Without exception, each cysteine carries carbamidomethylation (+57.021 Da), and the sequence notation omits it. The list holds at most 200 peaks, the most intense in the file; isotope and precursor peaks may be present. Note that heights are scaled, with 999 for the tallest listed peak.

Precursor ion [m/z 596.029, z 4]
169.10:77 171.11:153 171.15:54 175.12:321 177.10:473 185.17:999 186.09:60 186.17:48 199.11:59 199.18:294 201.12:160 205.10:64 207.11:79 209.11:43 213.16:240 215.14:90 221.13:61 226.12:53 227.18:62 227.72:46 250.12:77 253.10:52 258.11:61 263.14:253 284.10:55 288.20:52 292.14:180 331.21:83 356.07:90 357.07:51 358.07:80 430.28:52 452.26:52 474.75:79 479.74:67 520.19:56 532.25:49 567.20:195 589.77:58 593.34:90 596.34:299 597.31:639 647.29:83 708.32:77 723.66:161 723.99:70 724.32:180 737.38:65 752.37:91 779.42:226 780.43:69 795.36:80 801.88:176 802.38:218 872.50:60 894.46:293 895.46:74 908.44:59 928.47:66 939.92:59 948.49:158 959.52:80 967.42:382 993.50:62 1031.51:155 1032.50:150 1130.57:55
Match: LVPGHCDPTCNVHDWYVGVR
Certainty: 99%
PTMs: only the fixed ones
Calculated monoisotopic mass: 2380.0841 Da
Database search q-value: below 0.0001
Measured neutral mass: 2380.087 Da
Stretches of unproven order: L1-V2, P3-D7, P8-N11, G18-V19
Labelled peaks:
175.12 y1
331.21 y3
430.28 y4
593.34 y5
779.42 y6
894.46 y7
1031.51 y8
1130.57 y9
801.88 y13^2+
723.66 y18^3+
213.16 b2
967.42 b16-H2O^2+
185.17 a2
171.11 int. PT-CO
199.11 int. PT
253.10 int. HD
263.14 int. YV
292.14 int. PGH
567.20 int. PGHCD
186.17 a2 M+1
723.99 y18^3+ M+1
724.32 y18^3+ M+2
780.43 y6 M+1
802.38 y13^2+ M+1
895.46 y7 M+1

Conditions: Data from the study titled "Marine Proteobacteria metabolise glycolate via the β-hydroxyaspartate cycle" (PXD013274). Derived from Paracoccus denitrificans PD1222. Recorded for this sample: strain: PD1222; material: cells; time: mid-exponential phase; extract: SDS lysate, tryptic peptides (SP3). Digested with trypsin. The measurements were made on Q Exactive.